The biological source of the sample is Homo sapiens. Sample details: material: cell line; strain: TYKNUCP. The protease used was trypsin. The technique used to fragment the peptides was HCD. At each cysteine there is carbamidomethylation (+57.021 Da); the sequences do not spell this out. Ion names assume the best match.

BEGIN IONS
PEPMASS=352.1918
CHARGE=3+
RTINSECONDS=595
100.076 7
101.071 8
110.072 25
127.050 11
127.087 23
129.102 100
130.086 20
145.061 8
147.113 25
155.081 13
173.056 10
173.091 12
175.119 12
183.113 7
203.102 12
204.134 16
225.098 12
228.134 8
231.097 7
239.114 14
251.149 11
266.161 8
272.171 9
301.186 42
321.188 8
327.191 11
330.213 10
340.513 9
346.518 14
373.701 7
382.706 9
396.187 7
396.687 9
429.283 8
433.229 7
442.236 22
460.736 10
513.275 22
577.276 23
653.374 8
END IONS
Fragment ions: y1+ +K = 147.113; y2+ +G = 204.134; y3+ +P = 301.186; y4+ +K = 429.283; y6+ +SH = 653.374; y6++ = 327.191; y8++ +TE = 442.236; y1-H2O+ = 129.102; y1-NH3+ = 130.086; y7-H2O++ = 382.706; y8-H2O++ = 433.229; prec-NH3+++ = 346.518; H immonium = 110.072
Best match: [Carbamyl]-KTESHKPGK, probability 99%
Mods: carbamylation on the N-terminus | Elemental formula: C44H75N15O15 | Mass error: -3.0 ppm | Cleavages seen: 6 of 8 | From protein: Histone H2A type 2-B (H2AC21, Q8IUE6) | Precursor neutral mass: 1053.554 Da | Stretches of unproven order: T2-E3, S4-H5